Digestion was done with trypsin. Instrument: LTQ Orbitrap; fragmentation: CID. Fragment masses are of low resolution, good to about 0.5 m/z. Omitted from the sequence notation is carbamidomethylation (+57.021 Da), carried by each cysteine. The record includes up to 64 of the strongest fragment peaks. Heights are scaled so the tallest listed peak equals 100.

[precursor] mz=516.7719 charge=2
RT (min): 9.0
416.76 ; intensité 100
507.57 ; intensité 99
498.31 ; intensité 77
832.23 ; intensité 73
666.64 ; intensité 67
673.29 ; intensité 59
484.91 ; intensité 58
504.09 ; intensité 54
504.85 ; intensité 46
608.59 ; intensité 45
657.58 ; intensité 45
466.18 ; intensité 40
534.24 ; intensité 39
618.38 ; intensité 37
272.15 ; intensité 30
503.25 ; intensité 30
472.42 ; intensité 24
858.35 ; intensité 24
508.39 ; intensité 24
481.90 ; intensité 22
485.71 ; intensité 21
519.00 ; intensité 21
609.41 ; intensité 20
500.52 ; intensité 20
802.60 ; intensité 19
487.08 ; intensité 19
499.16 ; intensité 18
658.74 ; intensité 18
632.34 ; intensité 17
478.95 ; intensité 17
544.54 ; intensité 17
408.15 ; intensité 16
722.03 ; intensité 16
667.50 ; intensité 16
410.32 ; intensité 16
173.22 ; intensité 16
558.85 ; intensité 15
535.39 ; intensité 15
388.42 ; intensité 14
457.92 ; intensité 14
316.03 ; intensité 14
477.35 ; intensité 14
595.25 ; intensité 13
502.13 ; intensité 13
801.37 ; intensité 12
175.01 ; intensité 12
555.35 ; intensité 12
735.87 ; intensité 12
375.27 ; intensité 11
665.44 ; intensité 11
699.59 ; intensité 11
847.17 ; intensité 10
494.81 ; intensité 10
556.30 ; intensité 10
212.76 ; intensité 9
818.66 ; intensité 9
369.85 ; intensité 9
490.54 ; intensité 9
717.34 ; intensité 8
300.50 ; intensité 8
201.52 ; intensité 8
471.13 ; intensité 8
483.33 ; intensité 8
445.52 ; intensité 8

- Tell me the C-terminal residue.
  Arginine (R).

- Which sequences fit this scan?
  TVDVDKAER [99%]

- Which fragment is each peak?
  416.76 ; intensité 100 y7++
507.57 ; intensité 99 precursor-H2O++
498.31 ; intensité 77 ?
832.23 ; intensité 73 y7+
666.64 ; intensité 67 ?
673.29 ; intensité 59 ?
484.91 ; intensité 58 ?
504.09 ; intensité 54 ?
504.85 ; intensité 46 ?
608.59 ; intensité 45 ?
657.58 ; intensité 45 ?
466.18 ; intensité 40 y8++
534.24 ; intensité 39 ?
618.38 ; intensité 37 y5+
272.15 ; intensité 30 ?
503.25 ; intensité 30 y4+
472.42 ; intensité 24 ?
858.35 ; intensité 24 b8+
508.39 ; intensité 24 ?
481.90 ; intensité 22 ?
485.71 ; intensité 21 ?
519.00 ; intensité 21 ?
609.41 ; intensité 20 ?
500.52 ; intensité 20 ?
802.60 ; intensité 19 ?
487.08 ; intensité 19 ?
499.16 ; intensité 18 ?
658.74 ; intensité 18 ?
632.34 ; intensité 17 ?
478.95 ; intensité 17 ?
544.54 ; intensité 17 ?
408.15 ; intensité 16 ?
722.03 ; intensité 16 ?
667.50 ; intensité 16 ?
410.32 ; intensité 16 ?
173.22 ; intensité 16 a2+
558.85 ; intensité 15 ?
535.39 ; intensité 15 ?
388.42 ; intensité 14 ?
457.92 ; intensité 14 ?
316.03 ; intensité 14 b3+
477.35 ; intensité 14 ?
595.25 ; intensité 13 ?
502.13 ; intensité 13 ?
801.37 ; intensité 12 ?
175.01 ; intensité 12 y1+
555.35 ; intensité 12 ?
735.87 ; intensité 12 ?
375.27 ; intensité 11 y3+
665.44 ; intensité 11 ?
699.59 ; intensité 11 ?
847.17 ; intensité 10 ?
494.81 ; intensité 10 ?
556.30 ; intensité 10 ?
212.76 ; intensité 9 ?
818.66 ; intensité 9 ?
369.85 ; intensité 9 ?
490.54 ; intensité 9 ?
717.34 ; intensité 8 y6+
300.50 ; intensité 8 ?
201.52 ; intensité 8 ?
471.13 ; intensité 8 ?
483.33 ; intensité 8 ?
445.52 ; intensité 8 ?

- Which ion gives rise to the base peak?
  m/z 416.76 is due to y7++, that is, the last 7 residues (DVDKAER), charge 2+.

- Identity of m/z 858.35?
  Peak m/z 858.35 -> b8+: the first 8 residues (TVDVDKAE), charge 1+.